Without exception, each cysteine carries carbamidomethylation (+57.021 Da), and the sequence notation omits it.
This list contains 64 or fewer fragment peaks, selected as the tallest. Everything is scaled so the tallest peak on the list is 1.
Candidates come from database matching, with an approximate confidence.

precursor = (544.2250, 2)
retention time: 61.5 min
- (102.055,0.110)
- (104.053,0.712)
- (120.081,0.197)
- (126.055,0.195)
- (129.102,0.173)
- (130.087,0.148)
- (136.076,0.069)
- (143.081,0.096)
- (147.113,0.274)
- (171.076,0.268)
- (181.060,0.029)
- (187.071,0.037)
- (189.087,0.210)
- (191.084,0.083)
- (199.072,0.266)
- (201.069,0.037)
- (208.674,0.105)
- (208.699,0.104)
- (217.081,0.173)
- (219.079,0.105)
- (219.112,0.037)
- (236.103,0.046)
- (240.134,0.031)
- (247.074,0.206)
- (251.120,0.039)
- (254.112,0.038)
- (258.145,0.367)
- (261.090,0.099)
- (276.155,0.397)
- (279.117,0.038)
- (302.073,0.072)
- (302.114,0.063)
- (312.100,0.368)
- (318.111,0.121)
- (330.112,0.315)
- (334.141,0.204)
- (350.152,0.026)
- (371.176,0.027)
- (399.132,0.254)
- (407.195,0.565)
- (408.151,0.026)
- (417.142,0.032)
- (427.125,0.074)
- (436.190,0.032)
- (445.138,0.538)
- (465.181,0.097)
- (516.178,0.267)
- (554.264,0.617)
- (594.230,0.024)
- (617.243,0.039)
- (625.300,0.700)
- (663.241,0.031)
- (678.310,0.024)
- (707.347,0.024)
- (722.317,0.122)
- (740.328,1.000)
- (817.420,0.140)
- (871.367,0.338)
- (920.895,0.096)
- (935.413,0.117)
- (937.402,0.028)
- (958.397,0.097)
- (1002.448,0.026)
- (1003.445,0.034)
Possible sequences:
#1 ESMDAFMEK 0.99
Theoretical neutral mass: 1086.4362 Da; Cleavages seen: 8 of 8; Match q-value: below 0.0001; Precursor neutral mass: 1086.435 Da; Order not fixed by the main ion series: none
What each peak is: {"y6": 740.328, "imm(M)": 104.053, "y5": 625.300, "y4": 554.264, "y3": 407.195, "b4-H2O": 445.138, "y2": 276.155, "y2-H2O": 258.145, "y7": 871.367, "b3-H2O": 330.112, "y1": 147.113, "b5-H2O": 516.178, "b2-H2O": 199.072, "a2": 189.087, "int(MD)": 247.074, "int(DAF)": 334.141, "imm(F)": 120.081, "b2": 217.081, "y1-H2O": 129.102, "y1-NH3": 130.087, "y6-H2O": 722.317, "int(MDA)": 318.111, "a1": 102.055, "int(SM)": 219.079, "int(ME)": 261.090, "y8": 958.397, "int(MDAF)": 465.181, "int(SM-CO)": 191.084, "int(FM-CO)": 251.120, "int(FM)": 279.117, "int(AF)": 219.112, "int(DA)": 187.071, "int(SM-H2O)": 201.069, "y7^2+": 436.190, "b6-H2O": 663.241, "int(AFM)": 350.152}

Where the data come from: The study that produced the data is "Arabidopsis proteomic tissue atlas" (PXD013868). The sample analysed here came from Arabidopsis thaliana. Experimental condition: strain: Columbia-0; genotype: wild type. For digestion, trypsin was used. MS/MS on Q Exactive HF, fragmentation by HCD.